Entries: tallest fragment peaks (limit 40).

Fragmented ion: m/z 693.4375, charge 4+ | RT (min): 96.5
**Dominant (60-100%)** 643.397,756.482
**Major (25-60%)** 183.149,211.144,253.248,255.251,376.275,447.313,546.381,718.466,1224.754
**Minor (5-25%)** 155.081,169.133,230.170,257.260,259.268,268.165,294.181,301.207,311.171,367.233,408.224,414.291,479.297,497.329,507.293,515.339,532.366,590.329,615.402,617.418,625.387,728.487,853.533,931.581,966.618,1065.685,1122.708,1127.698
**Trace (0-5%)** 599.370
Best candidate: [+229.1629]-ALTQIPLVGPLLTPPVNVTAVAK[+229.1629] [high, 99%]
PTMs: a TMT 6/10/11-plex tag on the N-terminus and a TMT 6/10/11-plex tag on K23
Theoretical neutral mass: 2769.7138 Da
Precursor error: +2.6 ppm
Matched intensity: 86%
Neutral mass: 2769.721 Da
Stretches of unproven order: P10-T13, P15-V16, N17-V18
Fragment assignments: int(GP) 155.081 | int(IP-CO) 183.149 | int(IP) 211.144 | tag ion 230.170 | int(GPL) 268.165 | int(PPV) 294.181 | b(1) 301.207 | int(PVN) 311.171 | int(PLVG) 367.233 | y(1) 376.275 | int(PPVN) 408.224 | b(2) 414.291 | y(2) 447.313 | b(3)-H2O 497.329 | int(PPVNV) 507.293 | b(3) 515.339 | y(3) 546.381 | a(4) 615.402 | y(4) 617.418 | b(4)-H2O 625.387 | b(4) 643.397 | y(5) 718.466 | a(5) 728.487 | b(5) 756.482 | b(6) 853.533 | y(7) 931.581 | b(7) 966.618 | b(8) 1065.685 | b(9) 1122.708 | y(9) 1127.698 | y(10) 1224.754

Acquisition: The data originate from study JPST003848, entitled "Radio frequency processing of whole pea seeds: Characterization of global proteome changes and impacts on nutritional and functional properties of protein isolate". Species of origin: Lathyrus oleraceus subsp. oleraceus. The sample: material: seed protein isolate. Proteins were digested with trypsin. Data were collected on Q Exactive.